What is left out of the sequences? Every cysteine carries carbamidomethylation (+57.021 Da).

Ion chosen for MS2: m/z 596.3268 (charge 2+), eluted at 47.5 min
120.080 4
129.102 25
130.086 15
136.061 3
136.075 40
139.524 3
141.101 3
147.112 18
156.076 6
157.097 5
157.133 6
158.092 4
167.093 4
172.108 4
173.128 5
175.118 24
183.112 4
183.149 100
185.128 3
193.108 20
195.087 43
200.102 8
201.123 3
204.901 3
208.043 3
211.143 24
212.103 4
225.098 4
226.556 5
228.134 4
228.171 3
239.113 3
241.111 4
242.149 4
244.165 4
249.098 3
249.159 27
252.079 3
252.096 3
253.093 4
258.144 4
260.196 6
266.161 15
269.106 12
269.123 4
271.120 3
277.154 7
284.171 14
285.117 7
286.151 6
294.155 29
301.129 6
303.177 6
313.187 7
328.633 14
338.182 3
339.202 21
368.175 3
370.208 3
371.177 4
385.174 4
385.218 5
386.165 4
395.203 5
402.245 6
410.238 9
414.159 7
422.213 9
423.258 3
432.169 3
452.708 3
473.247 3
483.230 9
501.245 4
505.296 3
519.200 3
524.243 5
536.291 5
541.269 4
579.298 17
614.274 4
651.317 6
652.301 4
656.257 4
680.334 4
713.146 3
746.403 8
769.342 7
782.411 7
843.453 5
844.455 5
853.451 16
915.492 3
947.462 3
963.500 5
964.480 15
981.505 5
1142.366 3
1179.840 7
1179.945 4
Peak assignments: 147.11 -> y1 +K, 284.17 -> y2 +H, 541.27 -> y4 +QE, 782.41 -> y6 +LQ, 853.45 -> y7 +A, 981.51 -> y8 +Q, 211.14 -> b2 +(+26)-AL, 339.20 -> b3 +Q, 410.24 -> b4 +A, 129.10 -> y1-H2O, 130.09 -> y1-NH3, 266.16 -> y2-H2O, 395.20 -> y3-H2O, 524.24 -> y4-NH3, 651.32 -> y5-H2O, 652.30 -> y5-NH3, 963.50 -> y8-H2O, 964.48 -> y8-NH3, 183.15 -> a2, 313.19 -> internal LQA, 370.21 -> internal LQQ, 386.17 -> internal QQE
Candidate peptides: {"(+26)-ALQALQQEHK": "fairly confident"}
Monoisotopic mass: 1190.6408 Da; Precursor mass error: -1.4 ppm; Species: Homo sapiens; Residues whose order the peaks leave open: A1-L2, L5-Q6, Q7-E8

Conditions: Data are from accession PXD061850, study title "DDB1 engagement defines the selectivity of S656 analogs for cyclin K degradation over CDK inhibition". This sample is of Homo sapiens origin. Enzyme used for proteolysis: trypsin. Fragmentation was carried out by HCD, with Q Exactive HF as the instrument.